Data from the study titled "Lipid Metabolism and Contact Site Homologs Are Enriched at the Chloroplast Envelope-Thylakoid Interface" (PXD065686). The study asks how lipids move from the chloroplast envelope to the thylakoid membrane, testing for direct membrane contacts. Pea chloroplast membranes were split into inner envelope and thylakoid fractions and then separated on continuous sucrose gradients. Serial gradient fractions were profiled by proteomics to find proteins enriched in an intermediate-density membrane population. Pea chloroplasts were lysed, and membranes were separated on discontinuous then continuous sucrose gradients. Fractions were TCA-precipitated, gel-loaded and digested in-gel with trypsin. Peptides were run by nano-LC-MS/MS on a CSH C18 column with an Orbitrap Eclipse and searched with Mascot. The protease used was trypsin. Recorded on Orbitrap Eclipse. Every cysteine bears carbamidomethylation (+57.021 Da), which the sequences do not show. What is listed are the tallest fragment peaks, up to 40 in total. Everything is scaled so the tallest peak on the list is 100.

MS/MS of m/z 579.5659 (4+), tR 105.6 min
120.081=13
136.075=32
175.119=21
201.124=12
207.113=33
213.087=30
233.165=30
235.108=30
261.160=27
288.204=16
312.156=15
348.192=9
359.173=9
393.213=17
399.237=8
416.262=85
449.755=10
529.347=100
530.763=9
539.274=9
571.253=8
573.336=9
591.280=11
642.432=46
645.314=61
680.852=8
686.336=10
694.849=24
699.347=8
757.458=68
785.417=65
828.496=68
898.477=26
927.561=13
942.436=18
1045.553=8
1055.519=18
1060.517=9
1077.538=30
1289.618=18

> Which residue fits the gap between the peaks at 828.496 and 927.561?
gap=99.065; residue=valine (V); residue mass=99.068

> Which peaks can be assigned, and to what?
{"y1": 175.119, "y2": 288.204, "y3": 416.262, "y4": 529.347, "y5": 642.432, "y6": 757.458, "y7": 828.496, "y8": 927.561, "b2": 235.108, "b3": 348.192, "b5": 591.280, "b9": 1077.538, "b9++": 539.274, "b11": 1289.618, "b11++": 645.314, "b12++": 694.849, "y3-NH3": 399.237, "b9-NH3": 1060.517, "b9-NH3++": 530.763, "b12-NH3++": 686.336, "a2": 207.113, "int. PD": 213.087, "int. PDV": 312.156, "int. PFN": 359.173, "int. PFNPD": 571.253, "imm. F": 120.081, "imm. Y": 136.075}

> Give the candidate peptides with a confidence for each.
#1 YALNEKPFNPDVVADLIQLR [99%]

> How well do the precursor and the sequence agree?
Computed m/z 579.5653, giving +1.0 ppm error.

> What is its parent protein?
Nudix hydrolase domain-containing protein (KIW84_052770, A0A9D4W1M1, Pisum sativum), residues 163 to 182 (other genes whose proteins hold it: 5).

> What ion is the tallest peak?
m/z 529.347 is due to y4, that is, the last 4 residues (IQLR), charge 1+.